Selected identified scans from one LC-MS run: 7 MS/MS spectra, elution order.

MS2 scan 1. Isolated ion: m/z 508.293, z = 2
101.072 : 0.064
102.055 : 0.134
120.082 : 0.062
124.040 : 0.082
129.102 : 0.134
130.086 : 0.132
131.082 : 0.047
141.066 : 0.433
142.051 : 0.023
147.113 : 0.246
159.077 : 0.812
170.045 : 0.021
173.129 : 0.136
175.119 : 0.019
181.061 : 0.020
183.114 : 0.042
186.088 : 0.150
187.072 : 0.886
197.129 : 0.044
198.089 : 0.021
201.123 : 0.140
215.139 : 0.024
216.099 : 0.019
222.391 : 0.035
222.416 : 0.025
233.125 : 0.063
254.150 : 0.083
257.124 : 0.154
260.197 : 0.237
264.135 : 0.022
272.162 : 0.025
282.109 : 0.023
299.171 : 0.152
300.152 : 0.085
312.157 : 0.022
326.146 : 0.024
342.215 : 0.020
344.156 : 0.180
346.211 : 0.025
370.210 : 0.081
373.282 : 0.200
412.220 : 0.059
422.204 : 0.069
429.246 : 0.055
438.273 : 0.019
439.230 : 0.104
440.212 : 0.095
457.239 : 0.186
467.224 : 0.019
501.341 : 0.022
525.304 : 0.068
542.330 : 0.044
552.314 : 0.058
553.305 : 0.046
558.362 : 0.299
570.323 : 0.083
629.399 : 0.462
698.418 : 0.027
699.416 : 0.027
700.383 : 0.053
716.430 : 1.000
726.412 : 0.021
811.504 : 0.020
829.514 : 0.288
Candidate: GELSAGQLLK
P(correct): 0.99
Mods: none; Elemental formula: C44H78N12O15; Calculated mass: 1014.5710 Da; Protein's organism: Homo sapiens; Neutral mass: 1014.571 Da
Annotation: 716.43 is y7, 187.07 is b2, 159.08 is a2, 629.40 is y6, 558.36 is y5, 829.51 is y8, 147.11 is y1, 260.20 is y2, 373.28 is y3, 344.16 is internal SAGQ, 257.12 is internal AGQ, 299.17 is internal GQL, 186.09 is internal GQ, 201.12 is internal LS, 173.13 is internal LS-CO, 129.10 is y1-H2O, 102.06 is Imm-E, 130.09 is y1-NH3, 440.21 is b5-H2O, 300.15 is b3, 370.21 is internal AGQL, 101.07 is Imm-Q, 183.11 is internal LS-H2O, 698.42 is y7-H2O, 272.16 is a3, 501.34 is y4, 198.09 is internal SAG-H2O, 811.50 is y8-H2O, 216.10 is internal SAG

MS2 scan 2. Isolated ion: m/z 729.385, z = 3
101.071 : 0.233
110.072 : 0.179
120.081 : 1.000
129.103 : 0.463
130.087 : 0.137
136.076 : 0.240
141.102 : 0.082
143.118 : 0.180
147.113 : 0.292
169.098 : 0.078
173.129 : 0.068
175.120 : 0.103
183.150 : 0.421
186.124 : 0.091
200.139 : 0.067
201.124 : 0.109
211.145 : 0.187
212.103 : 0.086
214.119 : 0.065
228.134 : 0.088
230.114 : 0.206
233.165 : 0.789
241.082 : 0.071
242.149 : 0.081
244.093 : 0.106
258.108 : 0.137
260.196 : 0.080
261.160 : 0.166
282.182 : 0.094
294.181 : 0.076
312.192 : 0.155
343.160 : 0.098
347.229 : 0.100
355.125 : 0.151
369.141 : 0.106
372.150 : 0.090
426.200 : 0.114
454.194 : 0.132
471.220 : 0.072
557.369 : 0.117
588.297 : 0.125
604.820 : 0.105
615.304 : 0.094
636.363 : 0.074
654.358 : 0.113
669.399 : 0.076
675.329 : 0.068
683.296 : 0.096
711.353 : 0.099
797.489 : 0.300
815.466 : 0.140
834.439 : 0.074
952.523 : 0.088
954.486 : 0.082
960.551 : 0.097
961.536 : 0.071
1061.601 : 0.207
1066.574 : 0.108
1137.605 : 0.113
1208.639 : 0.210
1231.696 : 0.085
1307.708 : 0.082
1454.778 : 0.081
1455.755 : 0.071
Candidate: FIQENVFVAANHNGSPLSIK with an M+1 precursor
P(correct): 0.90
Mods: none; Elemental formula: C99H153N27O29; Calculated mass: 2184.1328 Da; Protein's organism: Homo sapiens; Neutral mass: 2185.133 Da (M+1 peak)
Annotation: 120.08 is Imm-F, 233.17 is a2, 129.10 is y1-H2O, 183.15 is internal PL-CO, 147.11 is y1, 101.07 is Imm-Q, 1208.64 is y12, 230.11 is internal QE-CO, 211.15 is internal PL, 110.07 is Imm-H, 261.16 is b2, 815.47 is y8, 258.11 is internal QE, 130.09 is y1-NH3, 557.37 is y5, 1137.61 is y11, 654.36 is y13^2+, 201.12 is internal LS, 1066.57 is y10, 244.09 is internal EN, 604.82 is y12^2+, 347.23 is y3, 343.16 is internal ENV, 186.12 is internal NV-CO, 372.15 is internal QEN, 952.52 is y9, 1307.71 is y13, 954.49 is b18-H2O^2+, 1454.78 is y14, 242.15 is internal IQ, 260.20 is y2, 834.44 is y16^2+, 471.22 is internal QENV, 173.13 is internal LS-CO, 214.12 is internal NV

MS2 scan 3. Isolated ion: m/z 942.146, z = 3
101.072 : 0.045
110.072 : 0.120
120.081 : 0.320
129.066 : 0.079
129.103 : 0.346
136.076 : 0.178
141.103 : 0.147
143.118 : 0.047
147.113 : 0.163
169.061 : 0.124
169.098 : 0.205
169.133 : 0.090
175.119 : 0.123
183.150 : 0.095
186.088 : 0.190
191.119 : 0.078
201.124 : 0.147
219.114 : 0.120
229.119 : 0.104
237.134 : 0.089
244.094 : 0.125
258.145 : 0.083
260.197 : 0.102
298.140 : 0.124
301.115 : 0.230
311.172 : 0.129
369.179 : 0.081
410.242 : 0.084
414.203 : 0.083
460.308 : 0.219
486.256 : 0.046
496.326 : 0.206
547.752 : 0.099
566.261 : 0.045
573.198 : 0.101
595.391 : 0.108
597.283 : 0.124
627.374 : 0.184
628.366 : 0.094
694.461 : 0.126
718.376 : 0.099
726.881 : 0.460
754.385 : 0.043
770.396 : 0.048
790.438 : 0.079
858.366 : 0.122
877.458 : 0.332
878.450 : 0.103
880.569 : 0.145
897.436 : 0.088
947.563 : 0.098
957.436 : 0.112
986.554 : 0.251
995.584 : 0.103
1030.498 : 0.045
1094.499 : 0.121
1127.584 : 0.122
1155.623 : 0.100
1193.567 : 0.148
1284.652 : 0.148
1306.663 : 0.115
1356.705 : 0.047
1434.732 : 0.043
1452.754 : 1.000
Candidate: GQDSTLGLSLNEGVPAEC(cam)DSVVVHVLK with an M+1 precursor
P(correct): 0.90
Mods: carbamidomethylation on C18; Elemental formula: C120H199N33O43S; Calculated mass: 2822.4120 Da; Protein's organism: Homo sapiens; Neutral mass: 2823.416 Da (M+1 peak)
Annotation: 1452.75 is y13, 726.88 is y13^2+, 129.10 is y1-H2O, 301.12 is b3, 496.33 is y4, 186.09 is b2, 147.11 is y1, 1284.65 is y11, 880.57 is y8, 694.46 is y6, 298.14 is internal PAE, 169.06 is b2-NH3, 110.07 is Imm-H, 595.39 is y5, 995.58 is y9, 260.20 is y2, 573.20 is internal PAEC(cam)D, 1155.62 is y10, 718.38 is y13-NH3^2+, 414.20 is internal LNEG, 258.15 is internal GLS, 101.07 is Imm-Q, 1434.73 is y13-H2O, 754.39 is b8-H2O

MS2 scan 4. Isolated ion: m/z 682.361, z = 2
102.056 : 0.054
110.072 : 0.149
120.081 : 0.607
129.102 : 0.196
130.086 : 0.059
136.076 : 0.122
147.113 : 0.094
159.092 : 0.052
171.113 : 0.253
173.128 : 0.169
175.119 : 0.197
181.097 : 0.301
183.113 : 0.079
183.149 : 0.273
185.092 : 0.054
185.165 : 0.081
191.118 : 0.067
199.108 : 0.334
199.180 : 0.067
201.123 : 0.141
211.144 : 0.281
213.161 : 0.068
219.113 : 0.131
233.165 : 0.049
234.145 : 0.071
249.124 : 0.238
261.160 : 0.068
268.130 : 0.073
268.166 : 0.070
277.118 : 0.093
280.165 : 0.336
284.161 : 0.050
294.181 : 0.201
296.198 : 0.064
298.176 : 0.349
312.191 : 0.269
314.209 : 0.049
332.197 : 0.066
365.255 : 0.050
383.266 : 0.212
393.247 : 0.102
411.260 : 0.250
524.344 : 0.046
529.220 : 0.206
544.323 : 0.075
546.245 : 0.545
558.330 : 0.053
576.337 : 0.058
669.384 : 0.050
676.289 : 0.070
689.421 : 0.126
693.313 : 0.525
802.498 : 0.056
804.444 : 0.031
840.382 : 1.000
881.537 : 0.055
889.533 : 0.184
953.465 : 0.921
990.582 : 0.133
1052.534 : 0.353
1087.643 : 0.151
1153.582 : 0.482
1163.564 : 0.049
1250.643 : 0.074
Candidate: LPTVLFFPC(cam)NR
P(correct): 0.99
Mods: carbamidomethylation on C9; Elemental formula: C64H98N16O15S; Calculated mass: 1362.7118 Da; Protein's organism: Homo sapiens; Neutral mass: 1362.707 Da
Annotation: 840.38 is y6, 953.47 is y7, 120.08 is Imm-F, 546.25 is y4, 693.31 is y5, 1153.58 is y9, 1052.53 is y8, 298.18 is internal PTV, 280.17 is internal PTV-H2O, 199.11 is internal PT, 181.10 is internal PT-H2O, 211.14 is b2, 183.15 is a2, 312.19 is b3, 171.11 is internal PT-CO, 411.26 is b4, 383.27 is a4, 529.22 is y4-NH3, 294.18 is b3-H2O, 175.12 is y1, 173.13 is internal TV-CO, 201.12 is internal TV, 393.25 is b4-H2O, 185.17 is internal VL-CO, 183.11 is internal TV-H2O, 1250.64 is y10, 676.29 is y5-NH3, 261.16 is internal LF, 213.16 is internal VL, 296.20 is internal TVL-H2O, 558.33 is internal PTVLF, 314.21 is internal TVL, 233.17 is internal LF-CO, 524.34 is b5
Probably co-isolated: FEPTSILQTLSK (2+), giving 147.11 is y1, 234.15 is y2, 277.12 is b2, 576.34 is y5, 689.42 is y6, 802.50 is y7, 889.53 is y8, 990.58 is y9

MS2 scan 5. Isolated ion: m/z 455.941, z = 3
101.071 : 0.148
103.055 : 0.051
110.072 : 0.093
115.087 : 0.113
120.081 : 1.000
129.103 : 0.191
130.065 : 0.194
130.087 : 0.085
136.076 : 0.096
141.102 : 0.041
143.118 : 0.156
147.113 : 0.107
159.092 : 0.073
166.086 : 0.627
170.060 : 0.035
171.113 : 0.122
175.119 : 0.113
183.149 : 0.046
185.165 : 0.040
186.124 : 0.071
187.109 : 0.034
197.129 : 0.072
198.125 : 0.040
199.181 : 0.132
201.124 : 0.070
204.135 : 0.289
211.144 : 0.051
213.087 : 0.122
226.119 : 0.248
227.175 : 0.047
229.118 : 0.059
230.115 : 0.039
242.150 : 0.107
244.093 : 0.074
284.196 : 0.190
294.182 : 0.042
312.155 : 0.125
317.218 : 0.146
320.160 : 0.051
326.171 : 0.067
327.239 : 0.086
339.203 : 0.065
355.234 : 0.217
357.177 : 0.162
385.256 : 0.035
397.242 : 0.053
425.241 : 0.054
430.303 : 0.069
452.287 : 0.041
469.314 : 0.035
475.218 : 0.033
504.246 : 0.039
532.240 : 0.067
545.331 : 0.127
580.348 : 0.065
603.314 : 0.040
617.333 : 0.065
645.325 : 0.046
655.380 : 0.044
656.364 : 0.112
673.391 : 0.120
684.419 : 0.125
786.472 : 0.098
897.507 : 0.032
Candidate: LGIAPQIQDLLGK
P(correct): 0.99
Mods: none; Elemental formula: C62H108N16O18; Calculated mass: 1364.8028 Da; Protein's organism: Homo sapiens; Neutral mass: 1364.801 Da
Annotation: 204.14 is y2, 355.23 is b4, 129.10 is y1-H2O, 284.20 is b3, 357.18 is internal IQD, 143.12 is a2, 101.07 is Imm-Q, 317.22 is y3, 545.33 is y5, 171.11 is b2, 673.39 is y6, 656.36 is y6-NH3, 147.11 is y1, 242.15 is internal GIA, 786.47 is y7, 327.24 is a4, 130.09 is y1-NH3, 186.12 is y2-H2O, 430.30 is y4, 339.20 is internal PQI, 580.35 is b6, 655.38 is y6-H2O, 452.29 is b5, 187.11 is y2-NH3, 897.51 is y8-NH3

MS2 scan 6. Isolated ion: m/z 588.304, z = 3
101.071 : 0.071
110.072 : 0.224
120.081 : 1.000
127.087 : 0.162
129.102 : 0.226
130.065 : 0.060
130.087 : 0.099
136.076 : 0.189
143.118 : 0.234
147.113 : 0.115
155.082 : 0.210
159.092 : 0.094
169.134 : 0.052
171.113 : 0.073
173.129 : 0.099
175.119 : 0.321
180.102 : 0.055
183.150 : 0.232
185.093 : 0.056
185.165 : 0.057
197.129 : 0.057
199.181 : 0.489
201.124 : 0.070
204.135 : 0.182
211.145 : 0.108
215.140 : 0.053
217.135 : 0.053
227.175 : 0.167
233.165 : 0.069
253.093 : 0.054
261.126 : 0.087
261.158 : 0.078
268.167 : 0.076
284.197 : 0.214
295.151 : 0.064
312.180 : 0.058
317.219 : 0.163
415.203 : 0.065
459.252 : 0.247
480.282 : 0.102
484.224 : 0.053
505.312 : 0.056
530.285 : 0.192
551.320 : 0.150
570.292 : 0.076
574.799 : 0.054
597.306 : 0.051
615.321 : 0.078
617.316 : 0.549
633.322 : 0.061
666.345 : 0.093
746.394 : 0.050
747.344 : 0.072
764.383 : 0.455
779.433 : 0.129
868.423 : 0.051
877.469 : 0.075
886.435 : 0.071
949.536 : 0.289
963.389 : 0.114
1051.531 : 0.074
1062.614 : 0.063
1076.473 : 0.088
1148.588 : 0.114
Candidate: GPLM(ox)LSPSSLFSAFHR
P(correct): 0.99
Mods: oxidation on M4; Elemental formula: C80H123N21O22S; Calculated mass: 1761.8872 Da; Protein's organism: Homo sapiens; Neutral mass: 1761.890 Da
Annotation: 120.08 is Imm-F, 617.32 is y5, 764.38 is y6, 175.12 is y1, 459.25 is y3, 183.15 is internal PL-CO, 110.07 is Imm-H, 155.08 is b2, 530.29 is y4, 127.09 is a2, 551.32 is b6-CH4SO, 1148.59 is y10, 211.15 is internal PL, 173.13 is internal LS-CO, 666.35 is y12-NH3^2+, 261.13 is internal LM(ox), 615.32 is b6, 268.17 is b3, 877.47 is y7, 1051.53 is y9, 886.44 is b9, 201.12 is internal LS, 415.20 is b4, 295.15 is y2-NH3, 312.18 is y2, 185.09 is internal SP, 574.80 is y10^2+, 868.42 is b9-H2O, 597.31 is b6-H2O

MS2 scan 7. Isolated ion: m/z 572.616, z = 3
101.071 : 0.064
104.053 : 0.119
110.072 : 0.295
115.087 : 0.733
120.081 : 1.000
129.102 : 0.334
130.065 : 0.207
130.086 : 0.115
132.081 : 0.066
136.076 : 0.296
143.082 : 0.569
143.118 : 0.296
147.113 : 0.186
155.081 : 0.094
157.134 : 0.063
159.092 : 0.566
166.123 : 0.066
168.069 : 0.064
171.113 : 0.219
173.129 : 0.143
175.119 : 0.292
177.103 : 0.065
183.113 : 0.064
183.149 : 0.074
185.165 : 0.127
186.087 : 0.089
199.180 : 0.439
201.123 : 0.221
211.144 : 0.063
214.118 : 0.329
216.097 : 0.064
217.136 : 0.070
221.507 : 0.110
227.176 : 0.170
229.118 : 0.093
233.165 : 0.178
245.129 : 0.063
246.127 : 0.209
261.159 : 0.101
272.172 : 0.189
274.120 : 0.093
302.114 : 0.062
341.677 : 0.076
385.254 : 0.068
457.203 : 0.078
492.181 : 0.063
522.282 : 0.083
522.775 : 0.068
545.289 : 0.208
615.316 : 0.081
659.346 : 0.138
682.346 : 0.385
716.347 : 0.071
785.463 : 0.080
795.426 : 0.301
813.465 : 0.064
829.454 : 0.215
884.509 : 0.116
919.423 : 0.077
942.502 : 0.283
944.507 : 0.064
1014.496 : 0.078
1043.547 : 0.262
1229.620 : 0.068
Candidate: (carb)-VAASDWTFLHC(cam)LPR
P(correct): 0.99
Mods: carbamylation on the N-terminus and carbamidomethylation on C11; Elemental formula: C77H114N22O21S; Calculated mass: 1714.8250 Da; Protein's organism: Homo sapiens; Neutral mass: 1714.826 Da
Annotation: 120.08 is Imm-F, 115.09 is a1, 143.08 is b1, 159.09 is Imm-W, 682.35 is y5, 214.12 is b2, 795.43 is y6, 110.07 is Imm-H, 175.12 is y1, 942.50 is y7, 1043.55 is y8, 246.13 is internal C(cam)L-CO, 545.29 is y4, 272.17 is y2, 233.17 is internal FL-CO, 261.16 is internal FL, 274.12 is internal C(cam)L, 522.28 is y8^2+, 615.32 is y9^2+, 341.68 is y5^2+, 183.15 is internal LP-CO, 716.35 is y11^2+, 1229.62 is y9, 385.25 is y3, 211.14 is internal LP, 302.11 is internal DW

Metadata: The specimen is from Homo sapiens. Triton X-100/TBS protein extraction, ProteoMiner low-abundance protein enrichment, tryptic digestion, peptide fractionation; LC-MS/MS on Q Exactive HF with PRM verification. The sample: material: liver tissue; method: LC-MS/MS, Q Exactive HF. The proteins underwent trypsin digestion. Acquired with HCD fragmentation.